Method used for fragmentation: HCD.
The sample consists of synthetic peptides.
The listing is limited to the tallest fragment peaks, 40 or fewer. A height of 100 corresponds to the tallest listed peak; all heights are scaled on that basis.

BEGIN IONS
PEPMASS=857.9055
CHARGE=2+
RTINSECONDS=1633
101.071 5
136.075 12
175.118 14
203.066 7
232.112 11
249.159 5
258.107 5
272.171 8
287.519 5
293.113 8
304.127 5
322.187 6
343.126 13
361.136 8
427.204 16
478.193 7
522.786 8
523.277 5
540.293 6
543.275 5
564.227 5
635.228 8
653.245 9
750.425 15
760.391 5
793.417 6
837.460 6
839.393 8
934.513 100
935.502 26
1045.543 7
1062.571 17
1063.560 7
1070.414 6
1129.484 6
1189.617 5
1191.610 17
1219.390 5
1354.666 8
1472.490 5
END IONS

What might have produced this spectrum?
DSGTYEQPSPLIHDR
How sure: 0.99

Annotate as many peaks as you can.
101.071 = imm. Q | 136.075 = imm. Y | 175.118 = y1 | 203.066 = b2 | 258.107 = int EQ | 293.113 = int YE | 343.126 = b4-H2O | 361.136 = b4 | 427.204 = y3 | 522.786 = y9-H2O²⁺ | 523.277 = y9-NH3²⁺ | 540.293 = y4 | 635.228 = b6-H2O | 653.245 = b6 | 750.425 = y6 | 837.460 = y7 | 934.513 = y8 | 1045.543 = y9-NH3 | 1062.571 = y9 | 1191.610 = y10 | 1354.666 = y11

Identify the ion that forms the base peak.
m/z 934.513: y8, the last 8 residues (PSPLIHDR), charge 1+.